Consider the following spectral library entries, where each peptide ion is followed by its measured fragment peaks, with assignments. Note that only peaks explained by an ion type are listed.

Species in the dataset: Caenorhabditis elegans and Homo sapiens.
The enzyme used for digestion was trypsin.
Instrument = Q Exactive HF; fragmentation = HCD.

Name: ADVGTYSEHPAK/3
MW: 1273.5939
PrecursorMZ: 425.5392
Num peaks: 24
110.072 45 imm H
129.102 51 y(1)-H2O
130.087 26 y(1)-NH3
136.076 100 imm Y
147.113 60 y(1)
157.097 15 internal VG
159.077 67 a(2)
169.097 13 internal PA
187.072 50 b(2)
187.108 58 internal DV-CO
215.103 14 internal DV
218.151 12 y(2)
235.119 13 internal HP
258.145 12 a(3)
315.203 87 y(3)
354.140 22 internal SEH
416.202 17 y(7)^2
434.249 12 y(4)-H2O
452.260 17 y(4)
486.237 11 y(9)-H2O^2
517.204 12 internal YSEH
668.337 54 y(6)
831.396 31 y(7)
989.474 12 y(9)
Conf.: firm

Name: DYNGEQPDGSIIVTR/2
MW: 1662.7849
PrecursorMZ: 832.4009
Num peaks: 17
136.076 31 imm Y
172.072 11 internal NG
173.129 11 internal SI-CO
175.119 47 y(1)
201.123 12 internal SI
251.102 37 a(2)
276.167 17 y(2)
279.099 12 b(2)
301.113 16 internal NGE
375.234 11 y(3)
450.161 13 b(4)
488.322 9 y(4)
745.460 26 y(7)
957.536 100 y(9)
1068.558 9 y(10)-NH3
1085.605 23 y(10)
1271.646 11 y(12)
Conf.: firm

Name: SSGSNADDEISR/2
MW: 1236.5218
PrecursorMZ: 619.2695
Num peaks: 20
86.097 47 imm L/I
102.056 27 imm E
145.061 18 internal SG
147.077 44 a(2)
157.061 30 b(2)-H2O
158.093 19 y(1)-NH3
175.072 42 b(2)
175.119 100 y(1)
201.124 18 internal IS
214.083 39 b(3)-H2O
243.134 18 internal EI
262.152 33 y(2)
301.115 14 b(4)-H2O
375.234 27 y(3)
504.278 45 y(4)
734.334 71 y(6)
805.370 57 y(7)
919.417 40 y(8)
1006.445 17 y(9)
1063.470 35 y(10)
Conf.: firm

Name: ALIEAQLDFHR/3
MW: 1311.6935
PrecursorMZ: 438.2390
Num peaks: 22
101.071 17 imm Q
102.055 10 imm E
110.072 18 imm H
120.081 33 imm F
157.134 100 a(2)
158.092 7 y(1)-NH3
175.119 59 y(1)
185.129 32 b(2)
200.103 18 internal AQ
215.139 40 internal IE-CO
243.134 32 internal IE
312.178 13 y(2)
399.207 12 y(6)-H2O^2
399.699 17 y(6)-NH3^2
443.731 8 y(7)^2
459.247 36 y(3)
499.246 8 y(8)-H2O^2
574.274 31 y(4)
687.358 35 y(5)
815.416 12 y(6)
886.453 26 y(7)
1015.501 11 y(8)
Conf.: firm